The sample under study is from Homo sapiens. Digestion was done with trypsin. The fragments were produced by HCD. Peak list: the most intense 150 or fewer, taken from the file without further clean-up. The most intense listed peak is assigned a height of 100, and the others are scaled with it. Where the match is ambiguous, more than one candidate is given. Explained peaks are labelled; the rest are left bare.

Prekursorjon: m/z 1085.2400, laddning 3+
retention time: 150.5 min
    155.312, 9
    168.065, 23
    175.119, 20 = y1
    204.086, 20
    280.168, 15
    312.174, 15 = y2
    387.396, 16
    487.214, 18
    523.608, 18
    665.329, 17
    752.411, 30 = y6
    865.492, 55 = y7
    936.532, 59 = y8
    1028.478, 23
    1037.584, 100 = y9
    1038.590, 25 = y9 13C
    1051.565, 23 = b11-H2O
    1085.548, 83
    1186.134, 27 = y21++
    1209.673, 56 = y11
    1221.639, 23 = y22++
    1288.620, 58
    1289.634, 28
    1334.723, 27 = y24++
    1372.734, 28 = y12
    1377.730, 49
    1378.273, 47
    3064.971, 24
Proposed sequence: SSNPLSLLASVHQ[Deamidated]LQGFTYTATAIQNVVHR
P(correct): 0.35
Also possible: SSNPLSLLASVHQLQGFTYTATAIQNVVHR via the M+1 peak - 0.35; SSNPLSLLASVHQLQ[Deamidated]GFTYTATAIQNVVHR - 0.15; none of these - 0.15
Source protein: Integrin alpha-X (ITGAX, P20702)